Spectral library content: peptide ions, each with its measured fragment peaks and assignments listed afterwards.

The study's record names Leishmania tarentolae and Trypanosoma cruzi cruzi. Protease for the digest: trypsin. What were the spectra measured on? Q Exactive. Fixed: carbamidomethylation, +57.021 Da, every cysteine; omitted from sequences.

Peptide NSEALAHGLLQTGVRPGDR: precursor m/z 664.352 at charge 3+
157.061	12	?
174.087	30	y3 2+
175.119	93	y1
184.072	12	b2-H2O
185.056	8	b2-NH3
201.087	5	internal-EA
202.082	82	b2
209.103	8	internal-AH
210.026	9	?
217.082	12	internal-SE
270.110	6	internal-PGD
288.120	17	internal-SEA
296.088	4	?
313.114	21	b3-H2O
314.098	10	b3-NH3
331.125	49	b3
384.153	17	b4-H2O
385.135	25	b4-NH3
402.162	66	b4
444.220	24	y4
469.261	15	?
470.224	5	?
487.251	8	a5
492.936	10	?
497.237	8	b5-H2O
498.224	9	b5-NH3
515.246	15	b5
530.629	5	?
549.282	6	?
549.806	9	y10 2+
554.314	10	y16 3+
568.275	5	b6-H2O
569.259	7	b6-NH3
586.284	8	b6
597.326	10	y17 3+
606.349	7	y11 2+
626.339	11	y12-NH3 2+
629.672	4	?
629.998	7	?
634.857	79	y12 2+
653.003	8	?
658.350	7	prec-H2O 3+
658.678	27	prec-NH3 3+
694.375	5	y13-H2O 2+
694.877	10	y13-NH3 2+
695.360	10	?
703.387	100	y13 2+
723.343	11	b7
730.397	7	y14-NH3 2+
738.906	82	y14 2+
739.406	83	y14 2+ 13C
795.447	49	y15 2+
830.967	48	y16 2+
840.439	6	y8-NH3
886.985	8	?
895.490	16	y17 2+
908.967	4	b18 2+
939.000	5	y18 2+
939.505	6	y18 2+ 13C
968.492	4	y9-NH3
1094.598	7	?
1231.669	9	?
1251.695	4	?
1302.688	11	?
Reliability: confident